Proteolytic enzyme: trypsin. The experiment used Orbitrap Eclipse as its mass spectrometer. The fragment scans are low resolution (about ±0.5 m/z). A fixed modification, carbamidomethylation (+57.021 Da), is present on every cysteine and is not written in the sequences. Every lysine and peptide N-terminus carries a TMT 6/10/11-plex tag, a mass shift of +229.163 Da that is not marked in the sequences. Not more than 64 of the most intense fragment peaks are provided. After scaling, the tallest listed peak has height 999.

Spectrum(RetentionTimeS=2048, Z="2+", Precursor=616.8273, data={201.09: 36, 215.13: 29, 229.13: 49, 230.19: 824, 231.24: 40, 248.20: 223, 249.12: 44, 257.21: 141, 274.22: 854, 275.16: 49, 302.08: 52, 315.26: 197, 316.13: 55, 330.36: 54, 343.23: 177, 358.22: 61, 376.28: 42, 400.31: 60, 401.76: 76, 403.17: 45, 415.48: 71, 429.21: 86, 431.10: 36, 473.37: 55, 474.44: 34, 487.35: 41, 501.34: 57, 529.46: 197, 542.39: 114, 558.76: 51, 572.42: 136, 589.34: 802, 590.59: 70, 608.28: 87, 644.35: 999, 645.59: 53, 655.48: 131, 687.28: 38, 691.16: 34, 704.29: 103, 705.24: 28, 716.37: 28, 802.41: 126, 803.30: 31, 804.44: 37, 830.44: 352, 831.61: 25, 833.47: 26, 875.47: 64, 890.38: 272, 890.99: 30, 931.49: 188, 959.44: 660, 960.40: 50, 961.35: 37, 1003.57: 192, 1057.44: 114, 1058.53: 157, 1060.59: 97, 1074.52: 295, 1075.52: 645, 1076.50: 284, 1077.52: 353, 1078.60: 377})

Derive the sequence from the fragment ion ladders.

The precursor ion at m/z 616.8273 carries charge 2+, so its neutral mass is 1231.640 Da.

In the y series, reading runs from the C-terminus and begins at water plus a proton (19.018):
y2 274.22: +255.20 = a gap that may be R + V (this step gives no order)
y3 403.17: +128.95 = E
y4 589.34: +186.17 = W
y5 704.29: +114.95 = D
y6 833.47: +129.18 = E
y7 890.38: +56.91 = G
Last y ion to MH+: 342.27 = L/I with the terminal +229.16

b ladder, starting at 1.007 for a proton, read from the N-terminus:
b1 343.23: +342.22 = L/I with the terminal +229.16
b2 400.31: +57.08 = G
b3 529.46: +129.15 = E
b4 644.35: +114.89 = D
b5 830.44: +186.09 = W
b6 959.44: +129.00 = E
b7 1058.53: +99.09 = V
Gap from the last b ion to MH+ - H2O: 156.11 = R

The peptide assignment is IGEDWEVR, for which the calculated mass is 1231.640 Da. The masses do not tell L from I, so that choice is not read from the ladders.

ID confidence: 0.99
Fragment matches: 257.21 = y2-NH3 | 274.22 = y2 | 315.26 = a1 | 343.23 = b1 | 400.31 = b2 | 403.17 = y3 | 501.34 = a3 | 529.46 = b3 | 589.34 = y4 | 644.35 = b4 | 687.28 = y5-NH3 | 704.29 = y5 | 705.24 = y5 iso1 | 802.41 = a5 | 830.44 = b5 | 831.61 = b5 iso1 | 833.47 = y6 | 890.38 = y7 | 931.49 = a6 | 959.44 = b6 | 960.40 = b6 iso1 | 1058.53 = b7